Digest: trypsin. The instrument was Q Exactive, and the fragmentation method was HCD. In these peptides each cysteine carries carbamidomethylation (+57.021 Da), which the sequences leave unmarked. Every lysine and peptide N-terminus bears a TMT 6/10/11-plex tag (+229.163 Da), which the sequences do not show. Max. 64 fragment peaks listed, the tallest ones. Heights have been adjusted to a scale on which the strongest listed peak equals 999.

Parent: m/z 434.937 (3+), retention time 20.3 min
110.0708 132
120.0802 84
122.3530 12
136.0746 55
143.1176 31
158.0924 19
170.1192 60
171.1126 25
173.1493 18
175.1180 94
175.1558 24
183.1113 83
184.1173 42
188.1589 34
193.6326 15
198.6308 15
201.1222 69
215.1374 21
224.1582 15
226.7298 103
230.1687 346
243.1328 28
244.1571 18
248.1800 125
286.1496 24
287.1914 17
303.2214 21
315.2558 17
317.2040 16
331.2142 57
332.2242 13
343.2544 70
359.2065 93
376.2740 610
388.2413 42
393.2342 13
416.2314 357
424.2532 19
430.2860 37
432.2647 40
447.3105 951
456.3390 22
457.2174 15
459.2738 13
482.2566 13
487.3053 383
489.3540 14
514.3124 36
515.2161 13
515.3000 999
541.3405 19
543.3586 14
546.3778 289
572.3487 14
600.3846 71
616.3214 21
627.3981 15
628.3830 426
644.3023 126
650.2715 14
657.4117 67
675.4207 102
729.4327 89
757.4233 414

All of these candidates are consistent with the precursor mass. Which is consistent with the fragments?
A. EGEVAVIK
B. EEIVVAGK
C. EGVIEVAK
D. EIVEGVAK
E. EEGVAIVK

Choice C (EGVIEVAK). b and y ions matched in the spectrum: 4 for A, 2 for B, 10 for C, 6 for D and 2 for E.

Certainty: 99%
Annotated peaks:
376.2740  y1 +K
447.3105  y2 +A
224.1582  y2++
546.3778  y3 +V
675.4207  y4 +E
359.2065  b1 +E
416.2314  b2 +G
515.3000  b3 +V
628.3830  b4 +I
757.4233  b5 +E
430.2860  y2-NH3
657.4117  y4-H2O
331.2142  a1
388.2413  a2
487.3053  a3
600.3846  a4
729.4327  a5
143.1176  int. VA-CO
171.1126  int. VA
215.1374  int. IE-CO
243.1328  int. IE
230.1687  cleaved tag